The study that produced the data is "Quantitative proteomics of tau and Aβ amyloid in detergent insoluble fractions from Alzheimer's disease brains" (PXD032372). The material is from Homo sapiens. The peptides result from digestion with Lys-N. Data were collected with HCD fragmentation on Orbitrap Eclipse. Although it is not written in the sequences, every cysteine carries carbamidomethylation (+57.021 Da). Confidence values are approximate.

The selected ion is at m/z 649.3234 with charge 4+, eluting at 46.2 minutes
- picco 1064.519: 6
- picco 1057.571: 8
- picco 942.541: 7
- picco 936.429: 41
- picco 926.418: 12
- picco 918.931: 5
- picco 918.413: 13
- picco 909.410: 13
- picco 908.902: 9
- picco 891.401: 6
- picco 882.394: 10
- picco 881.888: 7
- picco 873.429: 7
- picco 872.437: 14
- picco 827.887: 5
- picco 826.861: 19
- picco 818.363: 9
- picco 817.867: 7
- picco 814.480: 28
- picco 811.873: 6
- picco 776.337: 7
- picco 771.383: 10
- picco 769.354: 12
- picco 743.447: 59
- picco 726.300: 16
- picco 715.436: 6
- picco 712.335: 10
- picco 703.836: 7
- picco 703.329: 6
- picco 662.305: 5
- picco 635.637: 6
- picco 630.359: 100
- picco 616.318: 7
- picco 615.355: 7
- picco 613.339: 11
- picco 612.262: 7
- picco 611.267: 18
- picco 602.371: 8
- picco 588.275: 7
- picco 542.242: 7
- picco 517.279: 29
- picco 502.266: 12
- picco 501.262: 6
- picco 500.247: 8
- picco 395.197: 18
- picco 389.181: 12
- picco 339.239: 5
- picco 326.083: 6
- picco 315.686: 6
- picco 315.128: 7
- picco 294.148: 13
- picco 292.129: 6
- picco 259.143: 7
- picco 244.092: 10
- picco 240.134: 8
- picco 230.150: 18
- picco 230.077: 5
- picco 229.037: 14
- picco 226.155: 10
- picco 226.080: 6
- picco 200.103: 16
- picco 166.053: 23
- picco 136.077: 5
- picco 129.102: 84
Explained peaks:
y1 +M(+15.99): 166.05
y2 +K: 294.15
y3 +T: 395.20
y5 +SE: 611.27
y6 +D: 726.30
y8 +PI: 936.43
y9 +K: 1064.52
y12^2 +ETE: 712.34
y13^2 +N: 769.35
y14^2 +D: 826.86
y16^2 +AQ: 926.42
b2 +KP: 226.16
b4 +YQ: 517.28
b4^2: 259.14
b5 +L: 630.36
b5^2: 315.69
b6 +I: 743.45
b7 +A: 814.48
b8 +Q: 942.54
b9 +D: 1057.57
y2-CH4SO: 230.15
y8-CH4SO: 872.44
y8-H2O: 918.41
y10-H2O^2: 588.28
y12-H2O^2: 703.33
y14-H2O^2: 817.87
y14-NH3^2: 818.36
y15-H2O^2: 881.89
y15-NH3^2: 882.39
b4-NH3: 500.25
b5-NH3: 613.34
int(AQ): 200.10
int(DN): 230.08
int(QD): 244.09
int(YQ): 292.13
int(AQD): 315.13
int(KPI): 339.24
int(PYQ): 389.18
int(PYQL): 502.27
int(PIDSE): 542.24
immonium Y: 136.08
y12-H2O^2 M+1: 703.84
Sequence: KPYQLIAQDNETEKPIDSETKM(+15.99)
Assignment confidence: very high, 99%
Could also be: none close
Formula: C111H180N28O41S
Calculated monoisotopic mass: 2593.2581 Da
Bond coverage: 15 of 21
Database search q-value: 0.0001
Protein: Excitatory amino acid transporter 1 (SLC1A3, P43003)
Protein positions: 521-542
Taxon: Homo sapiens
Neutral mass: 2593.264 Da